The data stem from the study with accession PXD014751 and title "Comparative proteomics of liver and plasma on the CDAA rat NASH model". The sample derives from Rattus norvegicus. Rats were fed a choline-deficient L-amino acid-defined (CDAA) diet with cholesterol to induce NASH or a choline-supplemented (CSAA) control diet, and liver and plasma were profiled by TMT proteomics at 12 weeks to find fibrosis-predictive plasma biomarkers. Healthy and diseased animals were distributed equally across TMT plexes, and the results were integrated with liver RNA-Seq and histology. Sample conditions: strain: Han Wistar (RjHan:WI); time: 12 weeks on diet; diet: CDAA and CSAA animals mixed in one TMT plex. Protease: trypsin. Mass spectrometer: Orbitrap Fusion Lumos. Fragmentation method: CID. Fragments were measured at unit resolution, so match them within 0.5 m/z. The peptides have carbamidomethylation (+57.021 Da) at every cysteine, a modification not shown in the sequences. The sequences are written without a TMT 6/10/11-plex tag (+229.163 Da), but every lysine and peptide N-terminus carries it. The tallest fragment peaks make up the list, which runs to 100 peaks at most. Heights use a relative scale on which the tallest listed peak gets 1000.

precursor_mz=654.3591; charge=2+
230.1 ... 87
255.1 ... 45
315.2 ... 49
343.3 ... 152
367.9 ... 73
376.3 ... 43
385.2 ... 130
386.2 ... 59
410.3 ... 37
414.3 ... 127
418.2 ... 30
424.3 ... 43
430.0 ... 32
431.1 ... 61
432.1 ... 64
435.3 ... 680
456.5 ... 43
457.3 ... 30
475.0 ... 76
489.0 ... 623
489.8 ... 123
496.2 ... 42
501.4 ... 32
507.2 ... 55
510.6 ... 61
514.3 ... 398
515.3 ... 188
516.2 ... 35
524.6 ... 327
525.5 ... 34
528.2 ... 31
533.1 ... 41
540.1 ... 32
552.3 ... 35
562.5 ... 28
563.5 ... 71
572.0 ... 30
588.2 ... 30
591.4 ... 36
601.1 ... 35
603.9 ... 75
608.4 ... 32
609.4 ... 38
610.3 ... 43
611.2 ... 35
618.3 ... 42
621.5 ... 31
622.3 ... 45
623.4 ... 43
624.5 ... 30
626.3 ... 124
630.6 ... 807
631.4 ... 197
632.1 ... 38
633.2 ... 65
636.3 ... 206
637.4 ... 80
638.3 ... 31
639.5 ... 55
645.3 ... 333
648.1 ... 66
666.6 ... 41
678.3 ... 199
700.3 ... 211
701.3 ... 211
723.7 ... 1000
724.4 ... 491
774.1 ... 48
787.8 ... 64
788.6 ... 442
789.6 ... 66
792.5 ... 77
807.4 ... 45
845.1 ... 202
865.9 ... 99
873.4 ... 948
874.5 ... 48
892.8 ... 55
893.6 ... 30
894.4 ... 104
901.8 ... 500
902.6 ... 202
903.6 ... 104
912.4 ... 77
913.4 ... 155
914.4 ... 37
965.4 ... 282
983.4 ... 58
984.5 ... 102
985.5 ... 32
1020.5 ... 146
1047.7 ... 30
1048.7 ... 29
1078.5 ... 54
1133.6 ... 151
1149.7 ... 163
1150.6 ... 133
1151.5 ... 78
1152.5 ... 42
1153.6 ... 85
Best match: LASEAGDFLR
Certainty: very high, 99%
Share of listed intensity explained: 26%
Bond coverage: 8 of 9
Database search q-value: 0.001
Organism: Rattus norvegicus
Observed mass: 1306.704 Da
Peak annotations: 315.2 -> a1, 343.3 -> b1, 414.3 -> b2, 418.2 -> y3-NH3, 435.3 -> y3, 501.4 -> b3, 645.3 -> parent-H2O 2+, 678.3 -> y6, 701.3 -> b5, 807.4 -> y7, 873.4 -> b7, 874.5 -> b7 M+1, 894.4 -> y8, 965.4 -> y9, 1020.5 -> b8, 1133.6 -> b9